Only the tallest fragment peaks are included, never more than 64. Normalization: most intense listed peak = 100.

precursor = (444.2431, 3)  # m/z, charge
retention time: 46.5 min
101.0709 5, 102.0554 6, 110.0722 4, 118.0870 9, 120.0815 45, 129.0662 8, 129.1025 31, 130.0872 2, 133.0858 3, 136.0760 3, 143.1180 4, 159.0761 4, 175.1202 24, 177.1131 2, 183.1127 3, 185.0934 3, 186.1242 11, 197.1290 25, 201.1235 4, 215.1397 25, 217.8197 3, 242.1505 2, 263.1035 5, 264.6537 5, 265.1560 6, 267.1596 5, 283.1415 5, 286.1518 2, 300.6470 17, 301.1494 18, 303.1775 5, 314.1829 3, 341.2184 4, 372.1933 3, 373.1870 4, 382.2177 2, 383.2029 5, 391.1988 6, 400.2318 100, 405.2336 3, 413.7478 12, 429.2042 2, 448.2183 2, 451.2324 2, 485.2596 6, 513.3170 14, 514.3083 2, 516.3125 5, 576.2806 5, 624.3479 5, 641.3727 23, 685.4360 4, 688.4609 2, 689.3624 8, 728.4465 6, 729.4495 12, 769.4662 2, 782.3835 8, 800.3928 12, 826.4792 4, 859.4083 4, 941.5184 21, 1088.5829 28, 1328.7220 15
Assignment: EIFDGKQIPQR - confident
Theoretical neutral mass: 1329.7041 Da
Mass error: +2.5 ppm
Bonds covered: 9 of 10
Taxon: Homo sapiens
Measured neutral mass: 1329.707 Da
Stretches of unproven order: E1-I2
Ion assignments: {"y1": 175.12, "y2": 303.18, "y3": 400.23, "y4": 513.32, "y5": 641.37, "y6": 769.47, "y7": 826.48, "y7++": 413.75, "y8": 941.52, "y9": 1088.58, "y2-NH3": 286.15, "y3-H2O": 382.22, "y3-NH3": 383.20, "y5-NH3": 624.35, "y7-NH3++": 405.23, "b3-H2O": 372.19, "b7-H2O": 800.39, "a1": 102.06, "a2": 215.14, "int. GK": 186.12, "int. QI": 242.15, "int. FD": 263.10, "int. DGK": 301.15, "int. GKQ": 314.18, "int. FDGK": 448.22, "Q immonium": 101.07, "F immonium": 120.08}

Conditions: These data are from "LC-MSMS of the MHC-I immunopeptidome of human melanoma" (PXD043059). Taxonomy: Homo sapiens. Recorded for this sample: extract: MHC class I immunoprecipitated peptides. Digestion protocol: none (no protease). Run on orbitrap.